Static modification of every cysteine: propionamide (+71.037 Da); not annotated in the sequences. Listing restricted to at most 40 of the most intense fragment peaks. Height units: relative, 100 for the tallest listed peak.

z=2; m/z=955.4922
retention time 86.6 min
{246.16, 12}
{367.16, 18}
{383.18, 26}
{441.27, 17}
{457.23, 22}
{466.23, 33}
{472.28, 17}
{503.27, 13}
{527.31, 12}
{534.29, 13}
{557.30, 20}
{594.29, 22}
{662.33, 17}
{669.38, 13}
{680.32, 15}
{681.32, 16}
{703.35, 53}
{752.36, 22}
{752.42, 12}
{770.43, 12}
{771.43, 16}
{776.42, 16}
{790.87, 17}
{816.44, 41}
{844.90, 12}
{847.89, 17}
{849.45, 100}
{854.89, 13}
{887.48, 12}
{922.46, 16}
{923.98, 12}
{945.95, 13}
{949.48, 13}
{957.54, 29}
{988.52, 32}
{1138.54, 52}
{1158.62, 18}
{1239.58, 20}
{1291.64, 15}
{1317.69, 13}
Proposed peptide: PDPGVQSAAVNVICELAR, probability 99%
Calculated monoisotopic mass: 1908.9727 Da
Precursor mass error: -1.5 ppm
Termini: one end was not made by the enzyme
Order taken from the database: P1-D2, P3-G4, A9-V10, N11-I13, C14-L16, A17-R18
Fragment ions: 246.16 = y2+ | 662.33 = y5+ | 988.52 = y8+ | 849.45 = y16++ | 367.16 = b4+ | 466.23 = b5+ | 594.29 = b6+ | 681.32 = b7+ | 752.36 = b8+ | 922.46 = b10+

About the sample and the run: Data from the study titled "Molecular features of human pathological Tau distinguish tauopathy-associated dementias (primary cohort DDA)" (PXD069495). The sample originates from Homo sapiens. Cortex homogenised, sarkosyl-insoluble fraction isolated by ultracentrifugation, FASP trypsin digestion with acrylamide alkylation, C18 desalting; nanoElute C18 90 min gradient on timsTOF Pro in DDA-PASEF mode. Sample details: material: cerebral cortex; clinical group: chronic traumatic encephalopathy; extract: sarkosyl-insoluble fraction. The protein sample was treated with trypsin for digestion. These spectra were measured on timsTOF Pro.